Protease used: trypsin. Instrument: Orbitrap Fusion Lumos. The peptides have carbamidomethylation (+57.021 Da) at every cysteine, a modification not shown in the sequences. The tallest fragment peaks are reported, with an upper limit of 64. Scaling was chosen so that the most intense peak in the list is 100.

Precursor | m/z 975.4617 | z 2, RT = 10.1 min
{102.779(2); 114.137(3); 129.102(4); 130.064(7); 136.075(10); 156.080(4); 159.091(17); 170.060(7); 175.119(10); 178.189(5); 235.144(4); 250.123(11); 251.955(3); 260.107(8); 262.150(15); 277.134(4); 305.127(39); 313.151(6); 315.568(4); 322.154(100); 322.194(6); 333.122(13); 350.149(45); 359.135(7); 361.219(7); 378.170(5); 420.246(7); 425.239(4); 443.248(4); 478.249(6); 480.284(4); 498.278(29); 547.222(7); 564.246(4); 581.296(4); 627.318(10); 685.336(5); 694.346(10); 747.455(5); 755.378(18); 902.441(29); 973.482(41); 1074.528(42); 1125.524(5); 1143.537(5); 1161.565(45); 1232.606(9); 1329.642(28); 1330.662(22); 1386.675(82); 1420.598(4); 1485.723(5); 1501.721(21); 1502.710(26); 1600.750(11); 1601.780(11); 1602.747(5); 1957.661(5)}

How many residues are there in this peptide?
Number of residues: 17.

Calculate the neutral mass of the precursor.
(m/z − 1.00728) × 2 = 1948.909 Da.

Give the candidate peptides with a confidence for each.
WYVDGPASTAFQEHVSR (confidence 0.99)

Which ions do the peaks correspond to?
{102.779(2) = ?; 114.137(3) = ?; 129.102(4) = ?; 130.064(7) = ?; 136.075(10) = imm(Y); 156.080(4) = ?; 159.091(17) = imm(W); 170.060(7) = ?; 175.119(10) = y1; 178.189(5) = ?; 235.144(4) = ?; 250.123(11) = ?; 251.955(3) = ?; 260.107(8) = ?; 262.150(15) = y2; 277.134(4) = ?; 305.127(39) = ?; 313.151(6) = int(GPAS); 315.568(4) = ?; 322.154(100) = a2; 322.194(6) = ?; 333.122(13) = ?; 350.149(45) = b2; 359.135(7) = ?; 361.219(7) = y3; 378.170(5) = ?; 420.246(7) = ?; 425.239(4) = ?; 443.248(4) = ?; 478.249(6) = ?; 480.284(4) = ?; 498.278(29) = y4; 547.222(7) = ?; 564.246(4) = b4; 581.296(4) = ?; 627.318(10) = y5; 685.336(5) = y13-NH3++; 694.346(10) = ?; 747.455(5) = ?; 755.378(18) = y6; 902.441(29) = y7; 973.482(41) = y8; 1074.528(42) = y9; 1125.524(5) = ?; 1143.537(5) = y10-H2O; 1161.565(45) = y10; 1232.606(9) = y11; 1329.642(28) = y12; 1330.662(22) = ?; 1386.675(82) = y13; 1420.598(4) = ?; 1485.723(5) = ?; 1501.721(21) = ?; 1502.710(26) = ?; 1600.750(11) = y15; 1601.780(11) = ?; 1602.747(5) = ?; 1957.661(5) = ?}

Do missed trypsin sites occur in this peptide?
No site was missed.

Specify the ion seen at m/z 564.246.
The ion b4 gives the peak at m/z 564.246; it corresponds to the first 4 residues (WYVD), charge 1+.